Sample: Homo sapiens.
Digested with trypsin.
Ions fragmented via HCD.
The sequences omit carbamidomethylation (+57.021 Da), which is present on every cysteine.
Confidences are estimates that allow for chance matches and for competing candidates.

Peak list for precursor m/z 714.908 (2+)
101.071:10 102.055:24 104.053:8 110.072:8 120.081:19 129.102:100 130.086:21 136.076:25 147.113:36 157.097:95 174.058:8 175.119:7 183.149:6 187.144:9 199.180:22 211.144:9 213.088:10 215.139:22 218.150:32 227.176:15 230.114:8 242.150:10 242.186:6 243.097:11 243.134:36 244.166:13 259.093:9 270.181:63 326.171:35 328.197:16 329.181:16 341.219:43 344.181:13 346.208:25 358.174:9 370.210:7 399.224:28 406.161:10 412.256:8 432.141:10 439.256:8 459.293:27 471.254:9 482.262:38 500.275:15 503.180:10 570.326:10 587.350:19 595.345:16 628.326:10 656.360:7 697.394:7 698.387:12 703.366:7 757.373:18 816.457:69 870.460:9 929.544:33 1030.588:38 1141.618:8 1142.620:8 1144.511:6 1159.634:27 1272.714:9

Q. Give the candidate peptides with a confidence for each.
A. (+43.01)-IIETLTQQLQAK
Confidence: confident, 99%

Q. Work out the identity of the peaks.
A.
* 129.10 = a1
* 157.10 = b1
* 816.46 = y7
* 270.18 = b2
* 482.26 = b4-18
* 1030.59 = y9
* 243.13 = internal-IE
* 147.11 = y1
* 326.17 = internal-IET-18
* 929.54 = y8
* 218.15 = y2
* 399.22 = b3
* 459.29 = y4
* 1159.63 = y10
* 346.21 = y3
* 102.06 = imm. E
* 215.14 = internal-TL
* 130.09 = y1-17
* 587.35 = y5
* 595.35 = b5-18
* 329.18 = y3-17
* 328.20 = y3-18
* 500.28 = b4
* 344.18 = internal-IET
* 698.39 = y6-17
* 570.33 = y5-17
* 101.07 = imm. Q
* 242.15 = internal-QL
* 187.14 = internal-TL-28
* 358.17 = internal-TQQ
* 1272.71 = y11
* 471.25 = internal-LTQQ
* 1142.62 = y10-18 iso1
* 1141.62 = y10-18
* 230.11 = internal-TQ
* 370.21 = internal-QQL
* 242.19 = a2

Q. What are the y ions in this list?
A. y1, y2, y3, y4, y5, y7, y8, y9, y10 and y11.

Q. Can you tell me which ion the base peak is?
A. For m/z 129.102, the assignment is a1: the first residue (I), charge 1+, minus CO.

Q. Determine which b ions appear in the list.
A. b1, b2, b3 and b4.